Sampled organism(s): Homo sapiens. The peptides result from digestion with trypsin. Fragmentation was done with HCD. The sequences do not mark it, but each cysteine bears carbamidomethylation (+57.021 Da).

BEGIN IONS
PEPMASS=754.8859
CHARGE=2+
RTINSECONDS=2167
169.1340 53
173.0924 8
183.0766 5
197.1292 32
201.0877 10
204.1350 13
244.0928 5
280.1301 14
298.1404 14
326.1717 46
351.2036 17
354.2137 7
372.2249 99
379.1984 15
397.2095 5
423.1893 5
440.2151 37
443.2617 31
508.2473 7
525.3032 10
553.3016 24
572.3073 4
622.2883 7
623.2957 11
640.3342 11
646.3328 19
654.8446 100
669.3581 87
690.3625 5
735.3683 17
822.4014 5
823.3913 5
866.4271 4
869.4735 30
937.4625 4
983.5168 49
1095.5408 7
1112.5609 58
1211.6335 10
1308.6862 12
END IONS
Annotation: 204.1350 (y2 +GK), 372.2249 (y4 +PA), 443.2617 (y5 +A), 572.3073 (y6 +E), 669.3581 (y7 +P), 869.4735 (y9 +IS), 983.5168 (y10 +N), 1112.5609 (y11 +E), 1211.6335 (y12 +V), 1308.6862 (y13 +P), 654.8446 (y13++), 690.3625 (y14++ +A), 201.0877 (b2 +Q(deam)A), 298.1404 (b3 +P), 397.2095 (b4 +V), 937.4625 (b9), 354.2137 (y4-H2O), 1095.5408 (y11-NH3), 646.3328 (y13-NH3++), 183.0766 (b2-H2O), 280.1301 (b3-H2O), 379.1984 (b4-H2O), 622.2883 (b6-H2O), 735.3683 (b7-H2O), 822.4014 (b8-H2O), 823.3913 (b8-NH3), 173.0924 (a2), 169.1340 (PV-CO internal), 197.1292 (PV internal), 244.0928 (EN internal), 326.1717 (PVE internal), 440.2151 (PVEN internal), 553.3016 (PVENI internal), 640.3342 (PVENIS internal)
First choice: Q(deam)APVENISPEAPAGK
Estimated confidence: near certain
PTMs: deamidation on Q1; Matched intensity: 94%; Source protein: Uncharacterized protein C19orf44 (C19orf44, Q9H6X5); Taxon: Homo sapiens; Observed mass: 1507.757 Da; Order not shown by the fragments: I7-S8, P12-A13, G14-K15